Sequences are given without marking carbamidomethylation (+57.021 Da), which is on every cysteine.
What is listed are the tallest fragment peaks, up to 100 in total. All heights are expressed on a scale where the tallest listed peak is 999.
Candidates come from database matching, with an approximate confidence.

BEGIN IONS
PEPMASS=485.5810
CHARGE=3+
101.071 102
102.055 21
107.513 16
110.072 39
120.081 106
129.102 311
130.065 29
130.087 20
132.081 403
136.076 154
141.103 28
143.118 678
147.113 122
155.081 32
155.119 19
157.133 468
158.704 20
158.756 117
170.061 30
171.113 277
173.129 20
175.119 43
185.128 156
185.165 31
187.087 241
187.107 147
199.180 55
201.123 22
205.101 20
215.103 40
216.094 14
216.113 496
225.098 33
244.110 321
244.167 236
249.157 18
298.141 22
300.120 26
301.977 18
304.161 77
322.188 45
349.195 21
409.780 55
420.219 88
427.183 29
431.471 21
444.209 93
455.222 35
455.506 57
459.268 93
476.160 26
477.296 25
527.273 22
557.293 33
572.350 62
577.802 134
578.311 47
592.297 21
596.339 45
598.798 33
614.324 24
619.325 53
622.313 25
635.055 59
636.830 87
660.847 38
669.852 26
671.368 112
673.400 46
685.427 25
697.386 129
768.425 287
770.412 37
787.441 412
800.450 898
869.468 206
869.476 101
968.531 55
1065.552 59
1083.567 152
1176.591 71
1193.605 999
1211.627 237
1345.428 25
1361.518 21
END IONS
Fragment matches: 1193.605 = y11-H2O | 216.113 = a2 | 244.110 = b2 | 129.102 = y1-H2O | 768.425 = y7 | 1211.627 = y11 | 136.076 = immonium Y | 1083.567 = y10 | 697.386 = y6 | 147.113 = y1 | 101.071 = immonium Q | 869.476 = y8 | 444.209 = QDVT internal | 1065.552 = y10-H2O | 968.531 = y9 | 596.339 = y5 | 349.195 = y6^2+ | 130.087 = y1-NH3
Matches:
1. GWQDVTATSAYKK - 99%
PTMs: none
Theoretical neutral mass: 1453.7201 Da
Precursor mass error: +0.7 ppm
Backbone bonds with an ion: 8 of 12
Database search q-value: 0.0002
Protein: Tumor protein D52 (TPD52, P55327)
Residues: 126-138

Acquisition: Source species: Homo sapiens. Experimental condition: strain: HCT116; material: cells; treatment: DSP crosslinking; extract: immunoprecipitation, on-bead tryptic digest. Cleaved with trypsin. Measured on Q Exactive Plus. Peaks come from MaxQuant's processed lists, in which most multiply charged fragments are given as 1+.